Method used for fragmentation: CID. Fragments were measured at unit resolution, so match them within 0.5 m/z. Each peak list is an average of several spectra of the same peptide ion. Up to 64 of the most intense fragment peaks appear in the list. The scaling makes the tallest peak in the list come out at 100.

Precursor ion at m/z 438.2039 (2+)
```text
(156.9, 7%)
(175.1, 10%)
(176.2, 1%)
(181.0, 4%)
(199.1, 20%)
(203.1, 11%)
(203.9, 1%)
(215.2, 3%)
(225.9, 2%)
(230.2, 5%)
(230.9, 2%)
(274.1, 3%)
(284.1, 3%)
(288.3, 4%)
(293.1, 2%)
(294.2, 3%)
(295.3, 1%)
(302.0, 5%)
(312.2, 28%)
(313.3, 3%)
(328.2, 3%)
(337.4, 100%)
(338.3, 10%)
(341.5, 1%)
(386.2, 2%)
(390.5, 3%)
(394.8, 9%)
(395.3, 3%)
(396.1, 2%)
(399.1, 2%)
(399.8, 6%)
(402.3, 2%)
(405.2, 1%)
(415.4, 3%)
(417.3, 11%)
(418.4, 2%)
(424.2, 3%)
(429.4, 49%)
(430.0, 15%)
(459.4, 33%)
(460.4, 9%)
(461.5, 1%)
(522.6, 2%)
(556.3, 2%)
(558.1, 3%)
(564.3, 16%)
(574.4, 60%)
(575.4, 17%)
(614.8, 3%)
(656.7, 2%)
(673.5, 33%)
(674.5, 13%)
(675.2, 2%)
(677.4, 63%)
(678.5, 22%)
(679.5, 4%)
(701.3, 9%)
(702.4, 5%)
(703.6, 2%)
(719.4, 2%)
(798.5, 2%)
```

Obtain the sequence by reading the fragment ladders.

A neutral mass of 874.393 Da follows from the precursor at m/z 438.2039 with charge 2+.

y ladder (C-terminus first), start = water + proton (19.018):
y2 312.2: +293.2 = a gap that fits H + R (order open)
y3 459.4: +147.2 = F
y4 574.4: +115.0 = D
y5 673.5: +99.1 = V
From the end of the y ladder to the whole peptide (MH+): 201.9 = a gap that fits A + M, or C + V, or D + S, or T + T (order open)

b ions, from the N-terminus, starting at a proton (1.007):
b2 203.1: +202.1 = a gap that fits A + M, or C + V, or D + S, or T + T (order open)
b3 302.0: +98.9 = V
b4 417.3: +115.3 = D
b5 564.3: +147.0 = F
b6 701.3: +137.0 = H
From the last b ion up to MH+ less water: 156.1 = R

Result: (202.1 Da)VDFHR, incomplete where a mass is shown.

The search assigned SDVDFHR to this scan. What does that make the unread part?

The gap of 202.1 is SD, calculated 202.059.
Peptide mass: 874.393 Da (calculated).

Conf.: 0.99
Explained peaks: y2 (312.2); y3 (459.4); y4 (574.4); y5 (673.5); y5(2+) (337.4); y6(2+) (394.8); b2 (203.1); b3 (302.0); b4 (417.3); b5 (564.3); b6 (701.3); y2-18 (294.2); y4-18 (556.3); b3-18 (284.1); a3 (274.1); y1 or a2 (175.1); parent-18(2+) (429.4); b4 M+1 (418.4); y3 M+1 (460.4); y4 M+1 (575.4); y5 M+1 (674.5); b6 M+1 (702.4)